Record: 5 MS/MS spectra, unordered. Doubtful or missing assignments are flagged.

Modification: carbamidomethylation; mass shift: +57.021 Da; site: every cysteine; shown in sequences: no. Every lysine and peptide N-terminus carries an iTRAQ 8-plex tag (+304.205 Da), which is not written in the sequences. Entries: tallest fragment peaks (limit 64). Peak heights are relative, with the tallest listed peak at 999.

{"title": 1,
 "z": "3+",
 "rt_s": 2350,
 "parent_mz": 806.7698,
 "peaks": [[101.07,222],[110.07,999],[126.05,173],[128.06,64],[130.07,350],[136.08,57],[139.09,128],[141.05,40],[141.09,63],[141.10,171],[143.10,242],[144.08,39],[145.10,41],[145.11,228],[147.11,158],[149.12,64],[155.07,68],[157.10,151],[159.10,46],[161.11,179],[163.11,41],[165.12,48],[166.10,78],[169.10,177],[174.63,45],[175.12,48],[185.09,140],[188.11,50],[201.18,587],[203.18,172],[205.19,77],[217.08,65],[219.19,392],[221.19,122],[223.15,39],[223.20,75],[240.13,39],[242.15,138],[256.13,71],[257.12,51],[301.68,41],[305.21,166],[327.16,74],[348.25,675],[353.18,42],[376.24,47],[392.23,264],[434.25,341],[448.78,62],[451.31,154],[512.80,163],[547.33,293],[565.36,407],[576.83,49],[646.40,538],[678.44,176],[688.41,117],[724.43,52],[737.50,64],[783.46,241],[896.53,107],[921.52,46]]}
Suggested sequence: EIVHIQAGQCGN[Deamidated]QIGGK
Confidence in the match: tentative
Other contenders: EIVHIQAGQCGNQ[Deamidated]IGGK, doubtful; EIVHIQAGQCGNQIGGK via the M+1 peak, doubtful
A deamidated peptide is hard to tell from a heavier isotope of the unmodified one.
Assigned peaks, assuming the first:
101.07: imm(Q)
110.07: imm(H)
257.12: int. QAG
305.21: whole tag
392.23: b4++
434.25: b1+
448.78: b5++
451.31: y1+
512.80: b6++
547.33: b2+
565.36: y3+
576.83: b8++
646.40: b3+
678.44: y4+
783.46: b4+
896.53: b5+
921.52: y6+

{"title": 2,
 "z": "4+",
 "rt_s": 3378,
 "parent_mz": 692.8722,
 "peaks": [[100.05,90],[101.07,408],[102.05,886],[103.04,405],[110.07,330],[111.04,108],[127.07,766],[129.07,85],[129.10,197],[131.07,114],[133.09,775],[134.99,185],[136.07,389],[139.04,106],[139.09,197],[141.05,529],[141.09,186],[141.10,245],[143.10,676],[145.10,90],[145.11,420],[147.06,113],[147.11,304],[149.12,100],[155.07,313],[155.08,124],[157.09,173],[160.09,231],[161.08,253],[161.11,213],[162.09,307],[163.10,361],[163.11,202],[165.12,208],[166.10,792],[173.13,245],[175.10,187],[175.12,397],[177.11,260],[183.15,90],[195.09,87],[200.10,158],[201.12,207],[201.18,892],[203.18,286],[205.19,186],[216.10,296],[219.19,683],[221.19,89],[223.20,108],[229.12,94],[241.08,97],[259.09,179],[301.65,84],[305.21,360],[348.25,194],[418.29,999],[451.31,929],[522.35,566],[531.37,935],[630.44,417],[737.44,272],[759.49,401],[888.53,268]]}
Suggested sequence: LIVEEAQN[Deamidated]DDNSVVSLSQAK
Confidence in the match: doubtful
Other contenders: LIVEEAQNDDN[Deamidated]SVVSLSQAK, doubtful; LIVEEAQNDDNSVVSLSQAK via the M+1 peak, doubtful; LIVEEAQ[Deamidated]NDDNSVVSLSQAK, doubtful
A deamidated peptide is hard to tell from a heavier isotope of the unmodified one.
Assigned peaks, assuming the first:
101.07: imm(Q)
102.05: imm(E)
305.21: whole tag
418.29: b1+
451.31: y1+
522.35: y2+
531.37: b2+
630.44: b3+
737.44: y4+
759.49: b4+
888.53: b5+

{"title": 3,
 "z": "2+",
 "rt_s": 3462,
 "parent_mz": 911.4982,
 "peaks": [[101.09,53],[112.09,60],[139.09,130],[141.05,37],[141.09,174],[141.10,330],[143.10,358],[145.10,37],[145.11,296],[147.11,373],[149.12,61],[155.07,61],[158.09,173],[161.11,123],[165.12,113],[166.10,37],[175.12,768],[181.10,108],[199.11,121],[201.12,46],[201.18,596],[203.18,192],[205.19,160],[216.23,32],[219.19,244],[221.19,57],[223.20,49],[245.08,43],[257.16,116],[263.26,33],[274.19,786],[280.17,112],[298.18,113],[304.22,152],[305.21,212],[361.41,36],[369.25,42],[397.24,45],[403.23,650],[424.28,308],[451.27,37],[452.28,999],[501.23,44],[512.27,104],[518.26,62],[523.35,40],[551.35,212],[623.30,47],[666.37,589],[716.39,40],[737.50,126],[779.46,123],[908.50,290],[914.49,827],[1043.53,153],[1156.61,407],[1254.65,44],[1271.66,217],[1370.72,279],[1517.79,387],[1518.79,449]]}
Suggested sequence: FVDLEPTVVDEVR
Confidence in the match: confident
Assigned peaks:
112.09: imm(R-NH3)
158.09: y1-NH3+
175.12: y1+
181.10: int. PT-H2O
199.11: int. PT
201.12: int. TV
245.08: int. DE
257.16: y2-NH3+
274.19: y2+
280.17: int. PTV-H2O
298.18: int. PTV
397.24: int. PTVV
403.23: y3+
424.28: a1+
452.28: b1+
501.23: y4-NH3+
512.27: int. PTVVD
518.26: y4+
523.35: a2+
551.35: b2+
666.37: b3+
716.39: y6+
779.46: b4+
908.50: b5+
914.49: y8+
1043.53: y9+
1156.61: y10+
1271.66: y11+
1370.72: y12+

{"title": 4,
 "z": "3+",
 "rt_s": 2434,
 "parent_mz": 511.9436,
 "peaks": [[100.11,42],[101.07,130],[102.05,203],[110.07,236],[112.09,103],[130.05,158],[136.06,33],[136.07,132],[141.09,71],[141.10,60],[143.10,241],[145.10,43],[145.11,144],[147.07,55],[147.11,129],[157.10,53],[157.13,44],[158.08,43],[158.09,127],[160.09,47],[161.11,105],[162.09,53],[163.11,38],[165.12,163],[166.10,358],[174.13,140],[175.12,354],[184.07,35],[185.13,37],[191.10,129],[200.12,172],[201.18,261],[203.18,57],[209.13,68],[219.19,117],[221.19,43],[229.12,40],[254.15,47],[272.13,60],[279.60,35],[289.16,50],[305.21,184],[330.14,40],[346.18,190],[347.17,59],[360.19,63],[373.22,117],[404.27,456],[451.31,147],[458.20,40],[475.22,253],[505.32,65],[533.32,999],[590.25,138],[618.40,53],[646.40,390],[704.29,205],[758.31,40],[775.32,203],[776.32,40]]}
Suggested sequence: VEIIANDQGN[Deamidated]R
Confidence in the match: leaning
Other contenders: VEIIANDQ[Deamidated]GNR, doubtful
The site of the modification is ambiguous.
Assigned peaks, assuming the first:
101.07: imm(Q)
102.05: imm(E)
112.09: imm(R-NH3)
157.13: int. IA-CO
158.09: y1-NH3+
175.12: y1+
185.13: int. IA
272.13: y2-H2O+
305.21: whole tag
330.14: y3-NH3+
347.17: y3+
404.27: b1+
475.22: y4+
505.32: a2+
533.32: b2+
590.25: y5+
618.40: a3+
646.40: b3+
704.29: y6+
775.32: y7+

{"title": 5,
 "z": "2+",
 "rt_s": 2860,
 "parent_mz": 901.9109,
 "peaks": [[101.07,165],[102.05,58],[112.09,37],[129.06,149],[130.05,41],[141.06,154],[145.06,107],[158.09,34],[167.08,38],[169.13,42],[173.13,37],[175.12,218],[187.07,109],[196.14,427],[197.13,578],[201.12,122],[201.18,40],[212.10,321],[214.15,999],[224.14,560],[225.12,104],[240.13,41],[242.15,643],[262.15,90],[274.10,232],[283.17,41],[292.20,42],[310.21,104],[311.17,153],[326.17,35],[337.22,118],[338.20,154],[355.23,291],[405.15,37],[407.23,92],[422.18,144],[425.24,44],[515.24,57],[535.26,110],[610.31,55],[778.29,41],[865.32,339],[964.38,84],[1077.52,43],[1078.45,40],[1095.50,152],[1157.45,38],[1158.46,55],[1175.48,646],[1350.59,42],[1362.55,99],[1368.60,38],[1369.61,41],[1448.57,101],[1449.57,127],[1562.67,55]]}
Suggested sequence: HGEPNVSY[Phospho]ICSR
Confidence in the match: confident
Assigned peaks:
102.05: imm(E)
112.09: imm(R-NH3)
158.09: y1-NH3+
175.12: y1+
262.15: y2+
311.17: int. PNV
405.15: y3-NH3+
422.18: y3+
535.26: y4+
778.29: y5+
865.32: y6+
964.38: y7+
1158.46: y9-NH3+
1175.48: y9+

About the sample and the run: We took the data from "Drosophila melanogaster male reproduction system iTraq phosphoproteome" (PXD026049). This sample is of Drosophila melanogaster origin. Experimental condition: material: male reproductive system (testis, accessory gland, ejaculatory duct, ejaculatory bulb); extract: TiO2 phosphopeptide enrichment; mixed conditions: Wolbachia wMel-infected and uninfected males, 3 replicates each. Enzyme: trypsin. Fragmentation was carried out by HCD, with Q Exactive HF as the instrument.